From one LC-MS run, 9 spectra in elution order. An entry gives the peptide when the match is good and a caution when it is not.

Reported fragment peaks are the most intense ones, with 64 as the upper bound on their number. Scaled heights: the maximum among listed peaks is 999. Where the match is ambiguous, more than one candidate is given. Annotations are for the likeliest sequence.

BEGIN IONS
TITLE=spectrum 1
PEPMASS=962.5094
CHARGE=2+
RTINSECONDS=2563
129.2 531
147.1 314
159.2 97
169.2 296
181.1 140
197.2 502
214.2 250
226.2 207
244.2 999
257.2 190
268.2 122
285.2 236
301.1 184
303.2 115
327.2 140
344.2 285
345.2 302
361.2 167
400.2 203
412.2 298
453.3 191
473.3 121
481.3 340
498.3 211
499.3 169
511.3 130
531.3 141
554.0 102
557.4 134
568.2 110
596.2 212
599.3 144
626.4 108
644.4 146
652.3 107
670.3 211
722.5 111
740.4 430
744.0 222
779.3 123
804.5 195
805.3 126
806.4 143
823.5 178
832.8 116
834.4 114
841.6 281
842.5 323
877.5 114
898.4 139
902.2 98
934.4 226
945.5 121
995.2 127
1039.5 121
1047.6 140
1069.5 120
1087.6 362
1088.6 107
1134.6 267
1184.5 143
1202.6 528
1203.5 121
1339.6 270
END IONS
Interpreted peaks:
| m/z | ion |
|---|---|
| 147.1 | y1 |
| 244.2 | y2 |
| 345.2 | y3 |
| 531.3 | y5 |
| 644.4 | y6 |
| 842.5 | y8 |
| 1087.6 | y11 |
| 1202.6 | y12 |
| 1339.6 | y13 |
| 670.3 | y13++ |
| 744.0 | y14++ |
| 898.4 | y17++ |
| 722.5 | b6 |
| 129.2 | y1-H2O |
| 226.2 | y2-H2O |
| 327.2 | y3-H2O |
| 1069.5 | y11-H2O |
| 568.2 | b5-NH3 |
| 877.5 | b8-NH3 |
| 214.2 | a2 |
| 557.4 | a5 |
| 1088.6 | y11 M+1 |
| 1203.5 | y12 M+1 |
Putative IDs: {"KIPVFHN(deam)GSTPTLGETPK": "very high"}

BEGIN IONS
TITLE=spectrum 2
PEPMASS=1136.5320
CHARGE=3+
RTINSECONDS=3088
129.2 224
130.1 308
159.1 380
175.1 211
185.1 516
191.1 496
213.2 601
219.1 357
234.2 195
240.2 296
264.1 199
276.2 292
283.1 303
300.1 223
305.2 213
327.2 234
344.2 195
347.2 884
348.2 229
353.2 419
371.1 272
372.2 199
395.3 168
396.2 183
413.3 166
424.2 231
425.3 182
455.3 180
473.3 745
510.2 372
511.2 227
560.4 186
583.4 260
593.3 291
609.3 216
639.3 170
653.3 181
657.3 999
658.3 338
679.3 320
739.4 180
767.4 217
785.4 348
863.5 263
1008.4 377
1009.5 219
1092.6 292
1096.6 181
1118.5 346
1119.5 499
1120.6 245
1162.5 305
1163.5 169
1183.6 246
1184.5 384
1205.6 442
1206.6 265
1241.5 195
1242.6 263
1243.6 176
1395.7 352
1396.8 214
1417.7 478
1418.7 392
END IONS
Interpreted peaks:
| m/z | ion |
|---|---|
| 234.2 | y2 |
| 305.2 | y3 |
| 473.3 | y5 |
| 560.4 | y6 |
| 657.3 | y7 |
| 785.4 | y8 |
| 1096.6 | y11 |
| 1183.6 | y12 |
| 1395.7 | y14 |
| 1205.6 | y23++ |
| 219.1 | b2 |
| 347.2 | b3 |
| 510.2 | b4 |
| 609.3 | b5 |
| 1184.5 | b10 |
| 863.5 | b15++ |
| 129.2 | y1-H2O |
| 130.1 | y1-NH3 |
| 455.3 | y5-H2O |
| 639.3 | y7-H2O |
| 767.4 | y8-H2O |
| 191.1 | a2 |
| 159.1 | Imm-W |
| 658.3 | y7 M+1 |
| 1396.8 | y14 M+1 |
Putative IDs: {"AFQYVETHGEVC(cam)PANWTPDSPTIKPSPAASK, carrying a sodium ion in place of a proton (+21.982 Da) at an undetermined site": "high"}

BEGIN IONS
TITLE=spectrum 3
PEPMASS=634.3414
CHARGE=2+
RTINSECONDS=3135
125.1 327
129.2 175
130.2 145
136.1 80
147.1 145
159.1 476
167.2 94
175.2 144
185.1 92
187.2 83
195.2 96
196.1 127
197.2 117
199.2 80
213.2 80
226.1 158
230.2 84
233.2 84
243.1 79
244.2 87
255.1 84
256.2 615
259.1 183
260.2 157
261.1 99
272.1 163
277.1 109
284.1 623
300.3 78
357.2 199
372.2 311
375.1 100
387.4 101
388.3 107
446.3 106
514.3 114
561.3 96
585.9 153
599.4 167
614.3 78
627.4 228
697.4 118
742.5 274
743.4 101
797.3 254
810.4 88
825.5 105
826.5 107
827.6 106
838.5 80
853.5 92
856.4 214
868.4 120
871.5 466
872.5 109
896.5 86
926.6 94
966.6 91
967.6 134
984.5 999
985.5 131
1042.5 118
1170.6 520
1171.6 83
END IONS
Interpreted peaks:
| m/z | ion |
|---|---|
| 147.1 | y1 |
| 284.1 | y2 |
| 742.5 | y7 |
| 896.5 | y9 |
| 244.2 | b2 |
| 372.2 | b3 |
| 984.5 | b10 |
| 129.2 | y1-H2O |
| 226.1 | b2-H2O |
| 967.6 | b10-NH3 |
| 627.4 | a6 |
| 743.4 | y7 M+1 |
| 985.5 | b10 M+1 |
Putative IDs: {"N(deam)KKPGEGSKGHK": "low", "PDNAKPNRDLK": "very low"}
Another sequence also explains some of the peaks.

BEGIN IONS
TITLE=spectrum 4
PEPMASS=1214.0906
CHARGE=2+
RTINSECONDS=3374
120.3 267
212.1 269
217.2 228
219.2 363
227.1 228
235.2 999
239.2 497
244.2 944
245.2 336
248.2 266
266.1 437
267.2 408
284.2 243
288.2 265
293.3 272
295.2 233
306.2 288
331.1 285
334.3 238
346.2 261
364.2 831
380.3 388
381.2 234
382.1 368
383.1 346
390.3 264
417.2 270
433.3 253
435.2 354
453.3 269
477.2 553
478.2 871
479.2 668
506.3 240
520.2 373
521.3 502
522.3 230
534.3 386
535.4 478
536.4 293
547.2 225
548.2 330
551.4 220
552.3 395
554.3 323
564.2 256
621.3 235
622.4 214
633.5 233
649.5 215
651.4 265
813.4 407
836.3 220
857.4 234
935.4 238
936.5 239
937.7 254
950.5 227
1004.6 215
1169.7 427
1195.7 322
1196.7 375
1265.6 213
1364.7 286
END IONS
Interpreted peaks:
| m/z | ion |
|---|---|
| 248.2 | y2 |
| 547.2 | y5 |
| 813.4 | y7 |
| 950.5 | y8 |
| 1265.6 | y11 |
| 633.5 | y11++ |
| 1364.7 | y12 |
| 219.2 | b2 |
| 306.2 | b3 |
| 435.2 | b4 |
| 288.2 | b3-H2O |
| 417.2 | b4-H2O |
| 564.2 | b5-H2O |
| 554.3 | a5 |
| 935.4 | a8 |
Putative IDs: {"FASEFFPHVVDVTHHEDALTK with an M+1 precursor": "high"}

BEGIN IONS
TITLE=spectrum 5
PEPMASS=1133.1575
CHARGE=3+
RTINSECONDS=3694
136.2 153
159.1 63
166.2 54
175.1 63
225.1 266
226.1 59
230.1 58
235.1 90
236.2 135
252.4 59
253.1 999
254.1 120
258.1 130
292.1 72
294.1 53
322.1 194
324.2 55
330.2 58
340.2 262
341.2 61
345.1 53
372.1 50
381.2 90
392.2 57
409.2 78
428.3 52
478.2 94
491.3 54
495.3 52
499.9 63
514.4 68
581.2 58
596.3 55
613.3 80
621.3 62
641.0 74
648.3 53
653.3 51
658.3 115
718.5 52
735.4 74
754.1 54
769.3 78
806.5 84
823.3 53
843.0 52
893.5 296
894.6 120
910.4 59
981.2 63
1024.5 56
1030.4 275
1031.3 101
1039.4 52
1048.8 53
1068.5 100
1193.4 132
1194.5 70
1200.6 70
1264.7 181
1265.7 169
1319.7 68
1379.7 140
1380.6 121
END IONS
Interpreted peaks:
| m/z | ion |
|---|---|
| 175.1 | y1 |
| 621.3 | y5 |
| 735.4 | y6 |
| 806.5 | y7 |
| 893.5 | y8 |
| 1030.4 | y9 |
| 1193.4 | y10 |
| 1264.7 | y11 |
| 1379.7 | y12 |
| 1319.7 | y22++ |
| 253.1 | b2 |
| 340.2 | b3 |
| 648.3 | b10++ |
| 392.2 | y3-NH3 |
| 1200.6 | y20-H2O++ |
| 235.1 | b2-H2O |
| 322.1 | b3-H2O |
| 225.1 | a2 |
| 136.2 | Imm-Y |
| 159.1 | Imm-W |
| 894.6 | y8 M+1 |
| 1031.3 | y9 M+1 |
| 1194.5 | y10 M+1 |
| 1265.7 | y11 M+1 |
| 1380.6 | y12 M+1 |
Putative IDs: {"DHSPC(cam)YGYQ(deam)WLSEEHQDAYHSANLVFSR": "low", "DHSPC(cam)YGYQWLSEEHQ(deam)DAYHSANLVFSR": "very low", "DHSPC(cam)YGYQWLSEEHQDAYHSANLVFSR with an M+1 precursor": "very low"}

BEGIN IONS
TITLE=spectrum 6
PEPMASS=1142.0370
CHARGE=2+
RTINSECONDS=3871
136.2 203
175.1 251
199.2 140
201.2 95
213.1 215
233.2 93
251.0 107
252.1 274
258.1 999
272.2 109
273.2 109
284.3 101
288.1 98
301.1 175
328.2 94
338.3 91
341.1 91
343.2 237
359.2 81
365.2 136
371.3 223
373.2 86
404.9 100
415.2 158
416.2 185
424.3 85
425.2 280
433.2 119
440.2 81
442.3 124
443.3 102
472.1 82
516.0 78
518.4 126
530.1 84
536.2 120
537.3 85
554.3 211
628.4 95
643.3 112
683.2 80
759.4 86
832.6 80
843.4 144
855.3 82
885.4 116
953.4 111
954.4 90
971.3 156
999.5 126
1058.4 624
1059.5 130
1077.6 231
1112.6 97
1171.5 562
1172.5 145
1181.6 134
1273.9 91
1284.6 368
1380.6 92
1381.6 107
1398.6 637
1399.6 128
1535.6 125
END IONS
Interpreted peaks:
| m/z | ion |
|---|---|
| 175.1 | y1 |
| 338.3 | y2 |
| 425.2 | y3 |
| 554.3 | y4 |
| 683.2 | y5 |
| 843.4 | y6 |
| 971.3 | y7 |
| 1058.4 | y8 |
| 1171.5 | y9 |
| 1284.6 | y10 |
| 1398.6 | y11 |
| 1535.6 | y12 |
| 258.1 | b3 |
| 371.3 | b4 |
| 885.4 | b8 |
| 999.5 | b9 |
| 1112.6 | b10 |
| 536.2 | y4-H2O |
| 953.4 | y7-H2O |
| 1380.6 | y11-H2O |
| 1381.6 | y11-NH3 |
| 343.2 | a4 |
| 442.3 | a5 |
| 136.2 | Imm-Y |
| 1059.5 | y8 M+1 |
| 1172.5 | y9 M+1 |
| 1399.6 | y11 M+1 |
Putative IDs: {"SGLIVDYHNLLSQC(cam)EESYR": "very high"}

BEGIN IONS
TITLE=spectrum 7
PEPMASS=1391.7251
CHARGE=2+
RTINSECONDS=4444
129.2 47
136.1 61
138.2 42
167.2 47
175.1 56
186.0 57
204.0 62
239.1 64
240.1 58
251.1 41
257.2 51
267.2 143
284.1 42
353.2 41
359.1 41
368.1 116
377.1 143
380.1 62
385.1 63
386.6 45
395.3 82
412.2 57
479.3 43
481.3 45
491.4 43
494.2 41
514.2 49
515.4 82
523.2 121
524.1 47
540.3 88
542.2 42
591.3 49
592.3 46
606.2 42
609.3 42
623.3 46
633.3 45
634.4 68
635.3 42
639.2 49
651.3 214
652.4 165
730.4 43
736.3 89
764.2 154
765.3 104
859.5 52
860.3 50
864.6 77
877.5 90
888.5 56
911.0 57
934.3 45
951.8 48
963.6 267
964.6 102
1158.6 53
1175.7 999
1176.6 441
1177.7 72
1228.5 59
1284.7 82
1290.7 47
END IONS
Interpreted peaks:
| m/z | ion |
|---|---|
| 175.1 | y1 |
| 515.4 | y4 |
| 864.6 | y7 |
| 963.6 | y8 |
| 1175.7 | y10 |
| 1290.7 | y11 |
| 267.2 | b2 |
| 395.3 | b3 |
| 523.2 | b4 |
| 651.3 | b5 |
| 764.2 | b6 |
| 877.5 | b7 |
| 934.3 | b8 |
| 1158.6 | y10-NH3 |
| 377.1 | b3-H2O |
| 633.3 | b5-H2O |
| 859.5 | b7-H2O |
| 239.1 | a2 |
| 623.3 | a5 |
| 736.3 | a6 |
| 524.1 | b4 M+1 |
| 964.6 | y8 M+1 |
| 1176.6 | y10 M+1 |
Putative IDs: {"HEQQQLLGVEEVTDPDVVLHNLLR with an M+1 precursor": "very high"}

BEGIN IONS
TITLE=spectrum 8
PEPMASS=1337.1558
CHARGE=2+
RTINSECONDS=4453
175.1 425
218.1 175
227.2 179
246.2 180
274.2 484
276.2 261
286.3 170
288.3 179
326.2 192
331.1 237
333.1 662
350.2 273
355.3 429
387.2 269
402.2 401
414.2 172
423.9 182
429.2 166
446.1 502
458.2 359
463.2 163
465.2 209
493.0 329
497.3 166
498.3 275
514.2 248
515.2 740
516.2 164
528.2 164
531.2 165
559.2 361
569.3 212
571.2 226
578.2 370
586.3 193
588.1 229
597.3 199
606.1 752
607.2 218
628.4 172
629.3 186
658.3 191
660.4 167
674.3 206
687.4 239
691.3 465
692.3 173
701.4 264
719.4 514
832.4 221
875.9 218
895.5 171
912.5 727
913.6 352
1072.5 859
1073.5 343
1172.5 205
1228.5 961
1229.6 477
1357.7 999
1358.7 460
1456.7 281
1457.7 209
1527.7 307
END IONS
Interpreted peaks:
| m/z | ion |
|---|---|
| 175.1 | y1 |
| 288.3 | y2 |
| 387.2 | y3 |
| 458.2 | y4 |
| 586.3 | y5 |
| 687.4 | y6 |
| 912.5 | y8 |
| 1072.5 | y9 |
| 1228.5 | y11 |
| 1357.7 | y12 |
| 1456.7 | y13 |
| 1527.7 | y14 |
| 274.2 | b2 |
| 446.1 | b4 |
| 606.1 | b5 |
| 719.4 | b6 |
| 832.4 | b7 |
| 569.3 | y5-NH3 |
| 895.5 | y8-NH3 |
| 588.1 | b5-H2O |
| 607.2 | b5 M+1 |
| 913.6 | y8 M+1 |
| 1073.5 | y9 M+1 |
| 1229.6 | y11 M+1 |
| 1358.7 | y12 M+1 |
| 1457.7 | y13 M+1 |
Putative IDs: {"IC(cam)DGC(cam)IIVVDAVEGVC(cam)PQTQAVLR with an M+1 precursor": "high"}

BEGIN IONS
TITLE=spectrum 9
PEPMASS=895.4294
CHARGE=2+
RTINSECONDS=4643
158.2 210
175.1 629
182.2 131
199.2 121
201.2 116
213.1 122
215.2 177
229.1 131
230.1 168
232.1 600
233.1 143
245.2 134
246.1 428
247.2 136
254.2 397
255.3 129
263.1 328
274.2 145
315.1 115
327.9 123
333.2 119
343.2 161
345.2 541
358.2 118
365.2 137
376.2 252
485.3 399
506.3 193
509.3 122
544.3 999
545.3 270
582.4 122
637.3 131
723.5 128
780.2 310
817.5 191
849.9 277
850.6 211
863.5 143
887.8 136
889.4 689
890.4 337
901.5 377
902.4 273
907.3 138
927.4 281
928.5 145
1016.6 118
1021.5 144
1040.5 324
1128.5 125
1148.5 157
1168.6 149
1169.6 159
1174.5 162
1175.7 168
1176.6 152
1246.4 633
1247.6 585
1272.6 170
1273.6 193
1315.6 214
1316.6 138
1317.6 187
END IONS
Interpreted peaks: none
Putative IDs: no reliable match

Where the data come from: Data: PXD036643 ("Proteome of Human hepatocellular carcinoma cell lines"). Sample from Homo sapiens. Proteomic profiling of nine commonly used hepatocellular carcinoma cell lines, with each cell line's digest fractionated by high-pH reversed-phase chromatography into six fractions and analysed by data-dependent LC-MS/MS. The aim is a proteome overview of the cell lines and a spectral library for DIA quantification. The runs here are the six fractions of one replicate of the HCCLM3 cell line. Recorded for this sample: run type: fraction series; strain: HCCLM3; material: cultured cells; health: hepatocellular carcinoma; medium: DMEM with 10% fetal bovine serum; extract: whole-cell lysate tryptic peptides, high-pH reversed-phase fractionated; fraction: 5. Protease: trypsin. Fragmentation was carried out by HCD, with Q Exactive HF as the instrument. Fragments were measured at unit resolution, so match them within 0.5 m/z.